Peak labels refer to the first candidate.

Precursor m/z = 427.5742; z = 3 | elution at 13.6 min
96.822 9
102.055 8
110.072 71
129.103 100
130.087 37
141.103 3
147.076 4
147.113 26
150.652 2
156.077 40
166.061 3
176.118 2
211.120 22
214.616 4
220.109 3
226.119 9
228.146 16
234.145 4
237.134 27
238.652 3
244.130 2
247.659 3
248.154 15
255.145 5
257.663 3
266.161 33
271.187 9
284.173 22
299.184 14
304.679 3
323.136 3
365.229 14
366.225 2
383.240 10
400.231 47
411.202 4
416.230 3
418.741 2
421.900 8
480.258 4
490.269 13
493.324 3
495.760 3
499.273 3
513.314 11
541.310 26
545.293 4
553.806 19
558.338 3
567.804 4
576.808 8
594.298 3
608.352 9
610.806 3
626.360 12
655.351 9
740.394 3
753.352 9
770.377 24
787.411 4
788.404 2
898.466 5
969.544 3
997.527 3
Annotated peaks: 147.113: y1 +K; 284.173: y2 +H; 383.240: y3 +V; 626.360: y5 +DK; 740.394: y6 +N; 228.146: b2 +AR; 299.184: b3 +A; 214.616: b4^2+ +E; 541.310: b5 +L; 655.351: b6 +N; 770.377: b7 +D; 898.466: b8 +K; 997.527: b9 +V; 499.273: b9^2+; 567.804: b10^2+ +H; 129.103: y1-H2O; 130.087: y1-NH3; 266.161: y2-H2O; 365.229: y3-H2O; 493.324: y4-H2O; 247.659: y4-NH3^2+; 608.352: y5-H2O; 304.679: y5-H2O^2+; 418.741: y7-NH3^2+; 211.120: b2-NH3; 411.202: b4-NH3; 753.352: b7-NH3; 490.269: b9-H2O^2+; 271.187: a3; 513.314: a5; 969.544: a9; 421.900: precursor-NH3^3+; 237.134: internal VH; 244.130: internal DK; 480.258: internal DKVH; 102.055: immonium E; 110.072: immonium H
Candidates:
  ARAELNDKVHK | 0.99
Theoretical neutral mass: 1279.6997 Da | Precursor error: +0.8 ppm | Matched intensity: 73% | Bond coverage: 9 of 10 | Protein match: Myosin-11 (MYH11, P35749) | Observed mass: 1279.701 Da | Order not fixed by the main ion series: A1-R2

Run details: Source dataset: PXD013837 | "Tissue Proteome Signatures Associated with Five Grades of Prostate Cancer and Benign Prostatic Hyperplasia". The sample is from Homo sapiens. The sample: material: prostate tissue; clinical group: benign prostatic hyperplasia. Protein digestion was performed with trypsin. Fragment spectra were generated by HCD and measured on Q Exactive.